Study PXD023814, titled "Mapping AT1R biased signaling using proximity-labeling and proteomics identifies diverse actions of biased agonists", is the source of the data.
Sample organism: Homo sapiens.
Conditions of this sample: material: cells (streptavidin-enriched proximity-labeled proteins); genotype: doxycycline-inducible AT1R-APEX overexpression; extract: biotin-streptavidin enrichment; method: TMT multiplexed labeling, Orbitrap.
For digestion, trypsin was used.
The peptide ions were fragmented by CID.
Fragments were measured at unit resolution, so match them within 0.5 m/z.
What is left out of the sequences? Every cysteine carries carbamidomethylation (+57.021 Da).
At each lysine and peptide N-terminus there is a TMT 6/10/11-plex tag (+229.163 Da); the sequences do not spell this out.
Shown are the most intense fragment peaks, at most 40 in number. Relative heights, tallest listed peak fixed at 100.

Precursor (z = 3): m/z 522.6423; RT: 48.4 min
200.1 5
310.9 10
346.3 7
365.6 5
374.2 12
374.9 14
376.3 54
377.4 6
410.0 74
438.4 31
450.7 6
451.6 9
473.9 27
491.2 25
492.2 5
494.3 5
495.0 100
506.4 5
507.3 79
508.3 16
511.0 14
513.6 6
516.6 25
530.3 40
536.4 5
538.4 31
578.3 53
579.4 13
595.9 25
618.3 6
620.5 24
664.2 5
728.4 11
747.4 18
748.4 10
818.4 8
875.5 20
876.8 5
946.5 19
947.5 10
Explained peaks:
y1 +K 376.3
y2 +M 507.3
y3 +I 620.5
y3²⁺ 310.9
y4²⁺ +Q 374.9
b3 +FLQ 618.3
b4 +E 747.4
b4²⁺ 374.2
b5 +A 818.4
b5²⁺ 410.0
b6 +Q 946.5
b6²⁺ 473.9
b7²⁺ +I 530.3
precursor-H2O³⁺ 516.6
y1 M+1 377.4
y2 M+1 508.3
b6 M+1 947.5
Best hit: FLQEAQIMK (almost certain)
Modifications: only the fixed ones; Precursor mass error: -0.1 ppm; From protein: Tyrosine-protein kinase Yes (YES1, P07947); Protein positions: 317-325